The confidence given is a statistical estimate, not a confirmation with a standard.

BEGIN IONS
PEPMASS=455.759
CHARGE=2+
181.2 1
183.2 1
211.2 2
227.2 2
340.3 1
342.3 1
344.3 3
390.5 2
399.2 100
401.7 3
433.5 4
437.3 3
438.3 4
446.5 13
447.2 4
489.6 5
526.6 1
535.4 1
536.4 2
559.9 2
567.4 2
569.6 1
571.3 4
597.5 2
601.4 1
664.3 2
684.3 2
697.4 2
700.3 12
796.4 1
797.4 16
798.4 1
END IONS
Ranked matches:
#1 IPENIYR[+6.0201] [99%]
Modifications: a heavy SILAC label on R7
Formula: C35[13C]6H65N11O12
Intensity explained: 76%
Bond coverage: 5 of 6
Protein match: Leucine-rich PPR motif-containing protein, mitochondrial (LRPPRC, P42704)
Residues whose order the peaks leave open: N4-I5
Marked peaks:
| m/z | ion |
|---|---|
| 181.2 | y1 |
| 344.3 | y2 |
| 571.3 | y4 |
| 700.3 | y5 |
| 797.4 | y6 |
| 399.2 | y6²⁺ |
| 437.3 | b4-NH3 |
| 446.5 | parent-H2O²⁺ |
| 798.4 | y6 13C |

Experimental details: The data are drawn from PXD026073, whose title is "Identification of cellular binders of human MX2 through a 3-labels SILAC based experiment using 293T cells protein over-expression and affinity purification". The sample comes from Homo sapiens. SILAC-labelled 293T cells transfected with tagged constructs; streptavidin affinity purification; pooled samples on SDS-PAGE, in-gel trypsin digestion; nanoLC C18 reversed phase, Orbitrap Velos Pro, data-dependent Top20 CID. The sample: strain: 293T; material: cell lysate; extract: streptavidin affinity purification. Proteins were digested with trypsin. The peptides were measured on LTQ Orbitrap Velos. The fragment scans are low resolution (about ±0.5 m/z).